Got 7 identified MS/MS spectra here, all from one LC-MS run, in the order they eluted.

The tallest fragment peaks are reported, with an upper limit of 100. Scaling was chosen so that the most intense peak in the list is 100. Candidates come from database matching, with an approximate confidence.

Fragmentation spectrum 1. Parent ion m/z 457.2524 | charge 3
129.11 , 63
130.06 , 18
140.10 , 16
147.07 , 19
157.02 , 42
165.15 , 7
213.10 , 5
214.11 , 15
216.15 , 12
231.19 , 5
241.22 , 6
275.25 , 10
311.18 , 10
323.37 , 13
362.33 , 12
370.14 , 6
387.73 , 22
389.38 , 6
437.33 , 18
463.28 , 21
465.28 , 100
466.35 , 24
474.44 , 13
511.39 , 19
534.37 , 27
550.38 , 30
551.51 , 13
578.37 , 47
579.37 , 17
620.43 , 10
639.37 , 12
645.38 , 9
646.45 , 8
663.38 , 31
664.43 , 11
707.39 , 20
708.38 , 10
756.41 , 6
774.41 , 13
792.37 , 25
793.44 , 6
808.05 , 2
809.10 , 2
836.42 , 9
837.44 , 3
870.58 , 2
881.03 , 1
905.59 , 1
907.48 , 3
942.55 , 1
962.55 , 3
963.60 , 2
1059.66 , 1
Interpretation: RGPPGLEEATSKK
Match probability: 99%
Mods: none | Calculated mass: 1368.7361 Da | Mass error: -0.6 ppm
Fragment annotation: 129.11: a1 or y1-H2O, 147.07: y1, 214.11: b2, 275.25: y2, 311.18: b3, 323.37: y6-H2O(2+), 362.33: y3, 387.73: y7-H2O(2+), 463.28: y4, 465.28: b5, 466.35: b5 iso1, 534.37: y5, 578.37: b6, 579.37: b6 iso1, 645.38: y6-H2O, 663.38: y6, 664.43: y6 iso1, 707.39: b7, 708.38: b7 iso1, 774.41: y7-H2O, 792.37: y7, 793.44: y7 iso1, 836.42: b8, 837.44: b8 iso1, 905.59: y8, 907.48: b9, 962.55: y9, 963.60: y9 iso1, 1059.66: y10

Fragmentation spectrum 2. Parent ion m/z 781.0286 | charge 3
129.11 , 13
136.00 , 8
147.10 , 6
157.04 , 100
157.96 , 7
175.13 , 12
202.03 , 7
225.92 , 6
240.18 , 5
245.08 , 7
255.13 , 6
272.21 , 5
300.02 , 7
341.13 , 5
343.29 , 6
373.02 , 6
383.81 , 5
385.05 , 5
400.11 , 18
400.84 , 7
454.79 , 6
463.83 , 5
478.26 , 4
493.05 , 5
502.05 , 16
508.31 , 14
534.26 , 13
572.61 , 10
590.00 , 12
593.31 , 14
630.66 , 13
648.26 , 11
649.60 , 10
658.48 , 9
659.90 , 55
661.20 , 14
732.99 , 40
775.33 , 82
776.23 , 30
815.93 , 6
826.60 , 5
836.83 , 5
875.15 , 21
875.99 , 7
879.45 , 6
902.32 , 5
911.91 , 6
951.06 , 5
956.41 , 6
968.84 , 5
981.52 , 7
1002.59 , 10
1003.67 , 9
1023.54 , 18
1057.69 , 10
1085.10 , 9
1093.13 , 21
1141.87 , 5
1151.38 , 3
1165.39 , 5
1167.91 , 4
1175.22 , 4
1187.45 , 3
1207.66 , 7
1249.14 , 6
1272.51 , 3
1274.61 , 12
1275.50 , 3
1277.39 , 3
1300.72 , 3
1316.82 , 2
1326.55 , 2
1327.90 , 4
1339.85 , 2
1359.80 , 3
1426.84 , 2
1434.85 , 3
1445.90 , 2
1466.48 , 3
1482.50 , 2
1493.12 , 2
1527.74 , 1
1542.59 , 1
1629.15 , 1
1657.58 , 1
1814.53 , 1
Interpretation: RASYDSVEDSSESENSPVARR
Match probability: 99%
Mods: none | Calculated mass: 2340.0578 Da | Mass error: +2.6 ppm
Fragment annotation: 129.11: a1, 136.00: imm. Y, 157.04: y1-H2O, 175.13: y1, 343.29: y6(2+), 454.79: b8(2+), 478.26: b4, 508.31: y9(2+), 572.61: y10(2+), 593.31: b5, 659.90: y12(2+), 775.33: p-H2O(3+), 875.15: y16(2+), 911.91: b17-H2O(2+), 1023.54: b9, 1057.69: y19(2+), 1093.13: y20(2+), 1300.72: y12-H2O, 1326.55: b12, 1542.59: b14

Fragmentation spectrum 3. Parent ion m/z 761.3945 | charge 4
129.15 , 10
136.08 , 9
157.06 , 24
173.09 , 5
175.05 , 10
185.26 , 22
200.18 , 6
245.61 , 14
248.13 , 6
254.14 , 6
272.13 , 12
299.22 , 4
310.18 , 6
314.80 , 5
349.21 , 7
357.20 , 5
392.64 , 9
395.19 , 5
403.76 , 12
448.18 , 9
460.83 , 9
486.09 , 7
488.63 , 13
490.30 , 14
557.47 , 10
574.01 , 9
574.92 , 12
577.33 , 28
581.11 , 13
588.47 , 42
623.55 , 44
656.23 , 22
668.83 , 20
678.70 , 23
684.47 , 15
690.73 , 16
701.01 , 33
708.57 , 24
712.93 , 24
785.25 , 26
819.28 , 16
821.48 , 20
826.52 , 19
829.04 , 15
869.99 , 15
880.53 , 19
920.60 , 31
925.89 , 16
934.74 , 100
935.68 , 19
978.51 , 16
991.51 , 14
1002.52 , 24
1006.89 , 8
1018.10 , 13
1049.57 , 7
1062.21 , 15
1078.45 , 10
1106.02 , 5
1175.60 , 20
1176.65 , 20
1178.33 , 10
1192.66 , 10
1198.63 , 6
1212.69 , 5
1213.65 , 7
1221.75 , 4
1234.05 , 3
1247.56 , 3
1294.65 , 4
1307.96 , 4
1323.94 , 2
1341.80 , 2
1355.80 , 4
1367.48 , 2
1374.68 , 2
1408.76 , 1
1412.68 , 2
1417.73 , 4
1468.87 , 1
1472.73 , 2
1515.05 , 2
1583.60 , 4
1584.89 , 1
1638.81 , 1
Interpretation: QRPLTTEAARKPGSSASEPSATELSPAFR
Match probability: 90%
Mods: none | Calculated mass: 3041.5530 Da | Mass error: -1.4 ppm
Fragment annotation: 157.06: y1-H2O, 175.05: y1, 245.61: y4(2+), 248.13: b4(2+), 349.21: b6(2+), 460.83: y8(2+), 490.30: y4, 577.33: y5, 588.47: y11(2+), 623.55: b18(3+), 708.57: b21(3+), 785.25: b23(3+), 819.28: y16(2+) or y7, 826.52: b7 or b16(2+), 869.99: b17(2+), 880.53: b8-NH3, 920.60: y8, 934.74: b18(2+), 991.51: y9, 1062.21: b21(2+), 1078.45: y10, 1175.60: y11, 1234.05: b24(2+), 1374.68: y13-NH3

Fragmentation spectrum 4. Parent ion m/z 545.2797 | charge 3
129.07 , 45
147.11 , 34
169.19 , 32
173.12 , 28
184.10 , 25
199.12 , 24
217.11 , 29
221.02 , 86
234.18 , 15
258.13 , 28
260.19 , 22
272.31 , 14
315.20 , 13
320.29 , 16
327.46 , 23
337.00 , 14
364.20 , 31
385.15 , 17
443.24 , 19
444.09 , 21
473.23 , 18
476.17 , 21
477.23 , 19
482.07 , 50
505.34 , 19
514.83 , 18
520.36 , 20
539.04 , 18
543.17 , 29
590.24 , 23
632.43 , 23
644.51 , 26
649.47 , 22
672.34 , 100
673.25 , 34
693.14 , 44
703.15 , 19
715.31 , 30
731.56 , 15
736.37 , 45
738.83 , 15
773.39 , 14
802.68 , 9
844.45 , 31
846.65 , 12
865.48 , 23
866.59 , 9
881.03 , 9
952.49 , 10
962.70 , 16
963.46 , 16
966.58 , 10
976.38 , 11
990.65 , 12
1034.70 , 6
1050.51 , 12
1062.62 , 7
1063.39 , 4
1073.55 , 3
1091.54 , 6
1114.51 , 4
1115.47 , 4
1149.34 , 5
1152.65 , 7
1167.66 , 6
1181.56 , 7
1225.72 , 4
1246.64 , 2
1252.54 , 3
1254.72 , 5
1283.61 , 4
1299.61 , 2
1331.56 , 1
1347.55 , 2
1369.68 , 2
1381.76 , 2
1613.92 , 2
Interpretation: TGRPMEPESEFIIK
Match probability: 99%
Mods: none | Calculated mass: 1632.8181 Da | Mass error: -0.5 ppm
Fragment annotation: 129.07: y1-H2O, 147.11: y1, 260.19: y2, 272.31: b5(2+), 315.20: b3, 337.00: b6(2+), 385.15: b7(2+), 473.23: y8-NH3(2+) or y8-H2O(2+), 482.07: y8(2+), 520.36: y4, 543.17: b5, 632.43: y5-NH3, 649.47: y5, 672.34: b6, 673.25: b6 iso1, 736.37: y6, 738.83: y12(2+), 865.48: y7, 866.59: y7 iso1, 1073.55: y9-H2O, 1091.54: y9, 1114.51: b10

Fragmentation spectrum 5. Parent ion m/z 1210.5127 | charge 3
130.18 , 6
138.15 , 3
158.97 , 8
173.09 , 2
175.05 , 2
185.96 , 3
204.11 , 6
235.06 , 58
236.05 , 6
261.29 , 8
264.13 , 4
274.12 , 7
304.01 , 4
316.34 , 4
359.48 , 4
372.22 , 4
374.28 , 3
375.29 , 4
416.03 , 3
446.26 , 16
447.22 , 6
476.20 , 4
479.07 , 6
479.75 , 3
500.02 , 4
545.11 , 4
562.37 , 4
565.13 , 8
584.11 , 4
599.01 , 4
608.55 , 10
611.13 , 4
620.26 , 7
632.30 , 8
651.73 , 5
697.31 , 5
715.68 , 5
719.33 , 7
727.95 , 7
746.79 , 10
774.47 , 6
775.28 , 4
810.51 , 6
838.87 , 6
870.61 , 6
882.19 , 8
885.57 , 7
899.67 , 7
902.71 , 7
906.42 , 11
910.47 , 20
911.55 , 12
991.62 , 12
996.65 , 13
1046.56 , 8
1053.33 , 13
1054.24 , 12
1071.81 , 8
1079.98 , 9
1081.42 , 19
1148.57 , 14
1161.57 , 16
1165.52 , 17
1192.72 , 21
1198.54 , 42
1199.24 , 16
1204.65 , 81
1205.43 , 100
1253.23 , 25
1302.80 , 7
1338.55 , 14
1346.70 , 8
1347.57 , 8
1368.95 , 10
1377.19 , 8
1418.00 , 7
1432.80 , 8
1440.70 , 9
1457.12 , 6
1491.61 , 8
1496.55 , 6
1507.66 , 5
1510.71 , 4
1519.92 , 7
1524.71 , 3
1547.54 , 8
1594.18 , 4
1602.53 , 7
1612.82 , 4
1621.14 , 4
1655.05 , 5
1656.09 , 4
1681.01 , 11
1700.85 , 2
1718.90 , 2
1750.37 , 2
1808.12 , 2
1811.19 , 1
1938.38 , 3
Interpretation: HPSWEEEDDGGVWNTAGSQGSTSSHNSASWGQGGK
Match probability: 99%
Mods: none | Calculated mass: 3628.5112 Da | Mass error: +1.4 ppm
Fragment annotation: 130.18: y1-NH3, 158.97: imm. W, 204.11: y2, 235.06: b2, 261.29: y3, 372.22: y4-NH3, 446.26: y5, 447.22: y5 iso1, 608.55: y12(2+), 632.30: y6, 719.33: y7, 774.47: y16(2+), 870.61: b15(2+), 882.19: y18(2+), 910.47: y19(2+), 991.62: y10, 996.65: y21(2+), 1053.33: y22(2+), 1081.42: b31(3+), 1198.54: y12-NH3, 1199.24: b23-H2O(2+), 1204.65: p-H2O(3+), 1253.23: y26(2+), 1302.80: y13, 1338.55: b12, 1377.19: b26(2+), 1432.80: y29(2+), 1524.71: b13, 1547.54: y16, 1621.14: b31(2+), 1655.05: y32(2+)

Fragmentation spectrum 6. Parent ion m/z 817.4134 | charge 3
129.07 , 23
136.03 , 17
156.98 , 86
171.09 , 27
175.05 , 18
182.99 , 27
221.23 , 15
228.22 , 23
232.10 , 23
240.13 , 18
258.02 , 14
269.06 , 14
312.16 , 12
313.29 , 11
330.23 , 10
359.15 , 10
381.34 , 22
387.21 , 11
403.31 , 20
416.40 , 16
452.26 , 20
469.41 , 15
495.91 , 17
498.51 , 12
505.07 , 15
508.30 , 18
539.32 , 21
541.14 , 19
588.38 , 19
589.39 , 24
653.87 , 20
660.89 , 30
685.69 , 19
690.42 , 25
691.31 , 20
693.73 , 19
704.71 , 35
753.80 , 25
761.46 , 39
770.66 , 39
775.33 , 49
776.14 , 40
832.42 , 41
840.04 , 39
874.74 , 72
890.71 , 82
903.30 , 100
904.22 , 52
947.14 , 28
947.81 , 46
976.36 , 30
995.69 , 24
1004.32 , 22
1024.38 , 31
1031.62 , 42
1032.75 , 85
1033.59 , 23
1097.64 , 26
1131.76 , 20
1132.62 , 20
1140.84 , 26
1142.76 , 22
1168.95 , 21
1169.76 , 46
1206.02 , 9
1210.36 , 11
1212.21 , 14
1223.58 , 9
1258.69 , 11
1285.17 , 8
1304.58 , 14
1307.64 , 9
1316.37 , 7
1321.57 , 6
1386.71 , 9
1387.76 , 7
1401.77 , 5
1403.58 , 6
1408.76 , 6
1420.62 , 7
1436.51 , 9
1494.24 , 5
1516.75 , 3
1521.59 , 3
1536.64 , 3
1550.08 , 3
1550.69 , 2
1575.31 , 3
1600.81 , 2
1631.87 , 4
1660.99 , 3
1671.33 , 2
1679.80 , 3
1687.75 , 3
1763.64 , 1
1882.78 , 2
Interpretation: IGSEGNLTEYQQVQAAATSAQRK
Match probability: 99%
Mods: none | Calculated mass: 2449.2197 Da | Mass error: -0.6 ppm
Fragment annotation: 129.07: y1-H2O, 136.03: imm. Y, 171.09: b2, 240.13: b3-H2O, 258.02: b3, 359.15: a4, 381.34: y7(2+), 387.21: b4, 452.26: y9(2+), 541.14: b6-NH3, 589.39: y5, 660.89: b12(2+), 690.42: y6, 693.73: y13(2+), 761.46: y7, 775.33: y14(2+), 832.42: y8, 840.04: y15(2+), 890.71: y16(2+), 903.30: y9, 904.22: y9 iso1, 947.14: y17(2+), 1004.32: y18(2+), 1031.62: y10, 1032.75: y19(2+), 1131.76: y21-H2O(2+), 1140.84: y21(2+), 1168.95: y22(2+), 1258.69: y12, 1386.71: y13, 1387.76: y13 iso1, 1401.77: b13-H2O, 1600.81: b15-H2O

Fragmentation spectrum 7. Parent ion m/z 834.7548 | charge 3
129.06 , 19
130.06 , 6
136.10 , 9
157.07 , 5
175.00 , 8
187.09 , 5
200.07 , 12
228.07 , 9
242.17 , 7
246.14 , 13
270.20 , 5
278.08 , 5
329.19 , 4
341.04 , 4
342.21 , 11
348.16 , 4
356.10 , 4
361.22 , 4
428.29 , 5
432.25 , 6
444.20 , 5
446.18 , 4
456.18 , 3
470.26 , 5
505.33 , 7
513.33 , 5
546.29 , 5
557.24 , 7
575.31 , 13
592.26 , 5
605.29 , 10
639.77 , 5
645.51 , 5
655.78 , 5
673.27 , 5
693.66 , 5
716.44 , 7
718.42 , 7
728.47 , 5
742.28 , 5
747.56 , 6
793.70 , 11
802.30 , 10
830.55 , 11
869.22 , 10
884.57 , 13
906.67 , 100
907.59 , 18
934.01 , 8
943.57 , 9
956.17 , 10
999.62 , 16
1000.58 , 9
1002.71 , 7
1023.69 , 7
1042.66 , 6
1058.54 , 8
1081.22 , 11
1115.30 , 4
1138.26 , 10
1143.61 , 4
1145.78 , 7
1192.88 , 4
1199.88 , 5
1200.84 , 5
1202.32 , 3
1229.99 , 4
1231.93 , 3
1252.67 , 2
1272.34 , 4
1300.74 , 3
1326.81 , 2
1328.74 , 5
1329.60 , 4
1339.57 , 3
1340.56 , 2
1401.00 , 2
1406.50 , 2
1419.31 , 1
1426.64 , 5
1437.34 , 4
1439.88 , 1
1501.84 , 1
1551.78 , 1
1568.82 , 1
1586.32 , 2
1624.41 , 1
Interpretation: NLNYSVPEEQGAGTVIGNIGKDAR
Match probability: 99%
Mods: none | Calculated mass: 2501.2510 Da | Mass error: -3.4 ppm
Fragment annotation: 136.10: imm. Y, 157.07: y1-H2O, 175.00: y1, 200.07: a2, 228.07: b2, 246.14: y2, 342.21: b3, 361.22: y3, 505.33: b4, 546.29: y5, 575.31: b5-NH3, 592.26: b5, 673.27: b6-H2O, 793.70: y16(2+), 830.55: y8, 906.67: y18(2+), 943.57: y9, 956.17: y19(2+), 999.62: y20(2+), 1042.66: y10, 1081.22: y21(2+), 1138.26: y22(2+), 1143.61: y11, 1200.84: y12, 1328.74: y14, 1329.60: y14 iso1

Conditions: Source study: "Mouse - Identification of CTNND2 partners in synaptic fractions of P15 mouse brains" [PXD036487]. organism=Mus musculus. The study seeks binding partners of the synaptic protein CTNND2 (delta-catenin) in developing synapses. Synaptic membrane fractions from postnatal day 15 mouse brains were immunoprecipitated with an anti-CTNND2 antibody or control rabbit IgG, and the bound proteins were identified by LC-MS/MS. Recorded for this sample: strain: Swiss; material: brain synaptic membrane fraction; time: postnatal day 15. The digest was prepared with trypsin. Instrument: Orbitrap Fusion (fragmentation by HCD). Expect fragment mass errors of up to 0.5 m/z.